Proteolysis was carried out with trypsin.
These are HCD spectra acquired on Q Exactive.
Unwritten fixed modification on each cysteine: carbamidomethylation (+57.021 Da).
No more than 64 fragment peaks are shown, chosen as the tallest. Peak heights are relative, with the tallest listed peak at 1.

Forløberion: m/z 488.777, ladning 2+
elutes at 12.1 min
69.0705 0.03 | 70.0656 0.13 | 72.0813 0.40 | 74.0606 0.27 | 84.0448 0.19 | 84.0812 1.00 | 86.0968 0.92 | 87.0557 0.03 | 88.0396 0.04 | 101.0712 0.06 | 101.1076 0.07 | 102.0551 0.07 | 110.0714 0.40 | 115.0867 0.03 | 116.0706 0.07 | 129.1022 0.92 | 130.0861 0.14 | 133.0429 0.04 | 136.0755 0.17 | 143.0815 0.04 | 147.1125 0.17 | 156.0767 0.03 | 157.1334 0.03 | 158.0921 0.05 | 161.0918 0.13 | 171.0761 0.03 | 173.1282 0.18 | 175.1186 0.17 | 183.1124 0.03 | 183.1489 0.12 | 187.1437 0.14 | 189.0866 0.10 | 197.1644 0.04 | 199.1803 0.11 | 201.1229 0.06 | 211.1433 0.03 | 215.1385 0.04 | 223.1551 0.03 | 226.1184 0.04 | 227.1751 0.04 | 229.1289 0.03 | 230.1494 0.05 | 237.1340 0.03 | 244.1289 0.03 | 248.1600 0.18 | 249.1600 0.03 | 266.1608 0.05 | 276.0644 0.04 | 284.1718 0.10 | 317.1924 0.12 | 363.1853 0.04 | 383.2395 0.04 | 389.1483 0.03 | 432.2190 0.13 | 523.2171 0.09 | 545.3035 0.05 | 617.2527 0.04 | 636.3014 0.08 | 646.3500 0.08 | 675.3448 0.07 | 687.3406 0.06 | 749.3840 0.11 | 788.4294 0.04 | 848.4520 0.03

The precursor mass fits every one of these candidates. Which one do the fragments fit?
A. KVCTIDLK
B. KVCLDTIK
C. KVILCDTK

C, i.e. KVILCDTK. b and y ion matches: 3 for A, 3 for B and 7 for C.

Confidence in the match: almost certain
Identified fragments: {"147.11": "y1", "248.16": "y2", "363.19": "y3", "523.22": "y4", "636.30": "y5", "749.38": "y6", "848.45": "y7", "129.10": "y1-H2O", "130.09": "y1-NH3", "230.15": "y2-H2O", "211.14": "b2-NH3", "101.11": "a1", "389.15": "int(LCD)", "72.08": "Imm-V", "74.06": "Imm-T", "84.08": "Imm-K-NH3", "86.10": "Imm-L/I", "88.04": "Imm-D", "133.04": "Imm-C(cam)"}